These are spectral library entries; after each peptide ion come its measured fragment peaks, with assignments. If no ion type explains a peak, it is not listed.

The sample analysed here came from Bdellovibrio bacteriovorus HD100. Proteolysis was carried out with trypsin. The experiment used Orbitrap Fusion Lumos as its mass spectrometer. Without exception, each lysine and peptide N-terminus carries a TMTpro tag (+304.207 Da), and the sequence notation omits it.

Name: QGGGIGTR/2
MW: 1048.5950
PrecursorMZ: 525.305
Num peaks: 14
259.141 13 y2-NH3
276.168 15 y2
316.161 32 y3-NH3
333.188 18 y3
433.274 51 b1
490.294 19 b2
503.291 29 y5
516.792 31 p-NH3++
547.317 22 b3
604.335 100 b4
617.334 57 y7
689.426 33 a5
717.424 61 b5
774.443 68 b6
Posterior probability: 99%

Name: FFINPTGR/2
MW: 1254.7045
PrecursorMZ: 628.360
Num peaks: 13
215.113 18 y2-NH3
232.140 15 y2
305.214 83 tag ion
316.162 22 y3-NH3
413.211 50 y4-NH3
430.239 52 y4
452.282 64 b1
527.254 58 y5-NH3
544.283 18 y5
599.348 91 b2
712.433 77 b3
804.433 45 y7
826.478 100 b4
Posterior probability: 98%